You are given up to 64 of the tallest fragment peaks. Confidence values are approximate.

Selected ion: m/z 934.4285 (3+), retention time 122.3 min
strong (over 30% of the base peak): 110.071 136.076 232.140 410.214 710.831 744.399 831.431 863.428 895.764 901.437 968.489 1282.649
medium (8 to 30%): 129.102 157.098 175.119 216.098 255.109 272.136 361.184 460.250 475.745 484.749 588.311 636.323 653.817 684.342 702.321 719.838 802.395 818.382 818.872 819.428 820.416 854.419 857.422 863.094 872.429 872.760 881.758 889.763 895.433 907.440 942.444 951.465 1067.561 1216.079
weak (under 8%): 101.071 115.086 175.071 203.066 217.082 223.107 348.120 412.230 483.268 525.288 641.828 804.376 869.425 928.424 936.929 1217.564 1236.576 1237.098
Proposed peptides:
1. DRPRQPS(+79.97)PSQSSDSQVHSGVQVEGR isolated at M+1, 0.98
Matched intensity: 63%
Backbone bonds with an ion: 13 of 24
Residues the ladder does not order: D1-R2, P3-R4, Q5-S7, P8-D13, S14-Q15, G19-V20
Peak labels: 901.44 = prec-H3PO4 3+, 831.43 = y8, 968.49 = y9, 232.14 = y2, 110.07 = H immonium, 710.83 = b13-H3PO4 2+, 1282.65 = y12, 744.40 = y7, 410.21 = b7-H3PO4 2+, 255.11 = b2-NH3, 819.43 = b7-H3PO4, 175.12 = y1, 484.75 = y9 2+, 272.14 = b2, 1067.56 = y10, 129.10 = internal GV-CO, 216.10 = internal SQ, 588.31 = y5, 475.75 = y9-H2O 2+, 942.44 = y18 2+, 636.32 = b5-NH3, 818.38 = b15-H3PO4 2+, 157.10 = internal GV, 1216.08 = y23-H3PO4 2+, 460.25 = y4, 361.18 = y3, 951.47 = y9-NH3, 928.42 = prec-NH3 3+, 175.07 = internal SS, 101.07 = Q immonium, 525.29 = b4, 203.07 = internal SD, 641.83 = y12 2+

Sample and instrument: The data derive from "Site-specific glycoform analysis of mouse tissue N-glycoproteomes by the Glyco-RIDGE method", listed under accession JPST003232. Organism of origin: Mus musculus. Recorded for this sample: material: stomach. Protease: trypsin. Which instrument? LTQ Orbitrap Velos.